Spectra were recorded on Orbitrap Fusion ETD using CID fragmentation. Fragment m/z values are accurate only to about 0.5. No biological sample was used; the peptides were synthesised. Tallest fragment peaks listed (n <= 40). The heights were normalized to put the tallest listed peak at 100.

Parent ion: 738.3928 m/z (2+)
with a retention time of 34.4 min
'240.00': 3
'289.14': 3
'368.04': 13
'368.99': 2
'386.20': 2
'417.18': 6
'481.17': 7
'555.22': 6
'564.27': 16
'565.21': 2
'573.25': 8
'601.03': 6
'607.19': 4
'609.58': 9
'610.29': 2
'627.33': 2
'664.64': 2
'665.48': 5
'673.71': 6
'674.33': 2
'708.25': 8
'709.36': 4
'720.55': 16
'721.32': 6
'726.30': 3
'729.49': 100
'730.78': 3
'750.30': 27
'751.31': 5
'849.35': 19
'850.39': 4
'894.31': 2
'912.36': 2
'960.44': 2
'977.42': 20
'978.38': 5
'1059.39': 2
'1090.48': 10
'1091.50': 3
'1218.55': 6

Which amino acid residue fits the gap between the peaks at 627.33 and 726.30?
Delta = 98.97; match: valine (V) (residue mass 99.07).

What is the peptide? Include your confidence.
EQQLQVWFKNR
Reliability: very high
Alternative assignments: none found

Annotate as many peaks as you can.
y(2) (289.14), y(3) (417.18), y(4) (564.27), y(5) (750.30), y(6) (849.35), y(7) (977.42), y(8) (1090.48), y(9) (1218.55), y(9)++ (609.58), y(10)++ (673.71), b(3) (386.20), b(5) (627.33), b(6) (726.30), b(7) (912.36), b(8) (1059.39), y(7)-NH3 (960.44), b(2)-H2O (240.00), b(3)-H2O (368.04), b(4)-H2O (481.17), b(6)-H2O (708.25), b(7)-H2O (894.31), p-H2O++ (729.49), y(4) 13C (565.21), y(5) 13C (751.31), y(6) 13C (850.39), y(7) 13C (978.38), y(8) 13C (1091.50)

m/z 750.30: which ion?
m/z 750.30 is due to y(5), that is, the last 5 residues (WFKNR), charge 1+.